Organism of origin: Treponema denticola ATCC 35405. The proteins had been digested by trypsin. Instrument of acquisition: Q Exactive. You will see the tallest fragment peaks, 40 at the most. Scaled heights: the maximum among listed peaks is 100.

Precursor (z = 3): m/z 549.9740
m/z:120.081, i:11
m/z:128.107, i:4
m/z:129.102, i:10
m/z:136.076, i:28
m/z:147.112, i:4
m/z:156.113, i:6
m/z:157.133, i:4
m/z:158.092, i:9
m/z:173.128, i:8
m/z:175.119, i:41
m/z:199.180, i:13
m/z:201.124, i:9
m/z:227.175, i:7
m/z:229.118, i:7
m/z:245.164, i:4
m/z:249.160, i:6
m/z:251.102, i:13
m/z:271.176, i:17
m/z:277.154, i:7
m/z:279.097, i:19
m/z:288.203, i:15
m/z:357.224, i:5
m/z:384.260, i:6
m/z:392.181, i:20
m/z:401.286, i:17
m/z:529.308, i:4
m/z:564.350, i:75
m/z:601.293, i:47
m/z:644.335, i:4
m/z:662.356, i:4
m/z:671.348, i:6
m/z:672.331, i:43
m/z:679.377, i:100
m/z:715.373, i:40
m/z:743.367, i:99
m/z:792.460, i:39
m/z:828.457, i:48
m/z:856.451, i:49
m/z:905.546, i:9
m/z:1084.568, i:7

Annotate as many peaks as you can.
175.119 → y1+
288.203 → y2+
401.286 → y3+
564.350 → y4+
679.377 → y5+
792.460 → y6+
905.546 → y7+
201.124 → b2+
357.224 → b3+
601.293 → b5+
672.331 → b6+
743.367 → b7+
856.451 → b8+
1084.568 → b10+
158.092 → y1-NH3+
271.176 → y2-NH3+
384.260 → y3-NH3+
662.356 → y5-NH3+
173.128 → a2+
644.335 → a6+
715.373 → a7+
828.457 → a8+
199.180 → int. LI-CO
227.175 → int. LI
229.118 → int. ID
249.160 → int. YL-CO
251.102 → int. DY-CO
277.154 → int. YL
279.097 → int. DY
392.181 → int. IDY
136.076 → imm(Y)

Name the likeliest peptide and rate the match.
{"TVREDAALIDYLLR": "very high"}